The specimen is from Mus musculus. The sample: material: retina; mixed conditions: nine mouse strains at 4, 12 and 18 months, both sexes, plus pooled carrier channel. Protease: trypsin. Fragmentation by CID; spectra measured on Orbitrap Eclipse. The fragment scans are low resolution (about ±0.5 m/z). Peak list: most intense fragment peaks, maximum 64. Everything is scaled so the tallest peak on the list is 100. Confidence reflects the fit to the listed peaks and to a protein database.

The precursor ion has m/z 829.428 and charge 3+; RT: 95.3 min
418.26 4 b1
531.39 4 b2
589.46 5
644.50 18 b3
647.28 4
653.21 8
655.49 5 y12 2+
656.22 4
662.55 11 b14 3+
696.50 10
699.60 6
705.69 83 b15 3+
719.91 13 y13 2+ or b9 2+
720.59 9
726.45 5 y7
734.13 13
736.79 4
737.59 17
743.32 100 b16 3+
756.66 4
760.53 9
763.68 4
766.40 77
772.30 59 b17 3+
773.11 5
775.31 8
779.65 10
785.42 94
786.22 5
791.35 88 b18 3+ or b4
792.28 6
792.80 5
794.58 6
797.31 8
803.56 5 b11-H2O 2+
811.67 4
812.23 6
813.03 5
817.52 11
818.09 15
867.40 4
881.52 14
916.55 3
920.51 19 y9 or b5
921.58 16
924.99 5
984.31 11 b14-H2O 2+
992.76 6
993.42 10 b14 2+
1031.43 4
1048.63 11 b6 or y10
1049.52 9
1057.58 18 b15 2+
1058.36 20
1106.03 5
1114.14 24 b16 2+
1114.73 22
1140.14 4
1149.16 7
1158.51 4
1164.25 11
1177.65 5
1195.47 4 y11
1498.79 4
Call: (tmtpro)-IIIFEQENFQGHSHELSGP, confident, 99%
Theoretical neutral mass: 2485.2562 Da
Specificity: one end was not made by the enzyme
Stretches of unproven order: F4-E7, F9-H12, S13-H14, G18-P19